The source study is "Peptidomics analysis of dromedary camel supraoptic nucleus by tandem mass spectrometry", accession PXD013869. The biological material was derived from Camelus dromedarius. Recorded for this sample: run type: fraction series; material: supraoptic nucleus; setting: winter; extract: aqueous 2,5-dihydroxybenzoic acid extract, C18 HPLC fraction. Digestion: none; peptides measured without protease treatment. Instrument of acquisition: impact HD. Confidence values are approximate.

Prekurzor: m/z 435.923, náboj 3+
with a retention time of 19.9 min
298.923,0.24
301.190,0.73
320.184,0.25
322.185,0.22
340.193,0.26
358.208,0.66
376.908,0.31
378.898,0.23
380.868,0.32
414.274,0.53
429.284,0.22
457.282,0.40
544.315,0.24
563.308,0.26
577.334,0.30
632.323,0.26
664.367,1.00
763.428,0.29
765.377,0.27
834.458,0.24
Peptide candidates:
- GKTGKAVSYLGPK (confidence 99%)
Molecular formula: C59H100N16O17; Matched intensity: 52%; Cleavages seen: 6 of 12; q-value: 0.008; Protein match: Copper transport protein ATOX1 (Cadr_000004922, A0A5N4ECW3); Protein positions: 71-83; Order taken from the database: G1-K5, G11-K13
Labelled peaks: y3 = 301.190 | y4 = 414.274 | y5 = 577.334 | y6 = 664.367 | y7 = 763.428 | y8 = 834.458 | int(TGKA) = 358.208